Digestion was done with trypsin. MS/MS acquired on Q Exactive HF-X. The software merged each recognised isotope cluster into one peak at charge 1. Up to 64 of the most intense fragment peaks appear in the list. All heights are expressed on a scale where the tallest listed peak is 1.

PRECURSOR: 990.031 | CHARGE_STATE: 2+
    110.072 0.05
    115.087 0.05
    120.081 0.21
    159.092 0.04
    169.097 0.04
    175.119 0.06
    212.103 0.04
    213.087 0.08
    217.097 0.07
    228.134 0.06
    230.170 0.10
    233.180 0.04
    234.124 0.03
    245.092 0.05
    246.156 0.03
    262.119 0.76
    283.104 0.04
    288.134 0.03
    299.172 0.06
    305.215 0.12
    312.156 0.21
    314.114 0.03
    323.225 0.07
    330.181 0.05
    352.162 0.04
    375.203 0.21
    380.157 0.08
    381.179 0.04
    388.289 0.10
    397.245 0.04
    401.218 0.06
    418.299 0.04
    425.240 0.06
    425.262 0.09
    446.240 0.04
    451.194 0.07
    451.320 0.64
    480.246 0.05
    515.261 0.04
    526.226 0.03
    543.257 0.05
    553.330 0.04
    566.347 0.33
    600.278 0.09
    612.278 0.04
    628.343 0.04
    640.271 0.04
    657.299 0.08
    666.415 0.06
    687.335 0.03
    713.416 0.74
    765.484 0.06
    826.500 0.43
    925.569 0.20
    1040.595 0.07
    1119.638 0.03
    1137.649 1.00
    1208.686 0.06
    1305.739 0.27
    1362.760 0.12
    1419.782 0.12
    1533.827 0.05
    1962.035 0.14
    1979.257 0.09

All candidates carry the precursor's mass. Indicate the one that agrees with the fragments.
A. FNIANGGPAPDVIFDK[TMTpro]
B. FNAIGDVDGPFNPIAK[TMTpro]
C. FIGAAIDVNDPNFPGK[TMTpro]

Answer: A
Matched b and y ions by option: 15 for A, 4 for B and 1 for C.

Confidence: 99%
Matched peaks: 120.08 = imm(F) | 169.10 = int PA | 212.10 = int GGP | 213.09 = int PD | 228.13 = int NI | 234.12 = a2 | 245.09 = b2-NH3 | 262.12 = b2 | 299.17 = int NIA | 305.22 = cleaved tag | 312.16 = int PDV | 375.20 = b3 | 381.18 = int PAPD | 425.24 = int PDVI | 446.24 = b4 | 451.32 = y1 | 480.25 = int PAPDV | 543.26 = b5-NH3 | 566.35 = y2 | 600.28 = b6-NH3 | 657.30 = b7-NH3 | 687.34 = int PDVIFD | 713.42 = y3 | 826.50 = y4 | 925.57 = y5 | 1040.60 = y6 | 1119.64 = y7-H2O | 1137.65 = y7 | 1208.69 = y8 | 1305.74 = y9 | 1362.76 = y10 | 1419.78 = y11 | 1533.83 = y12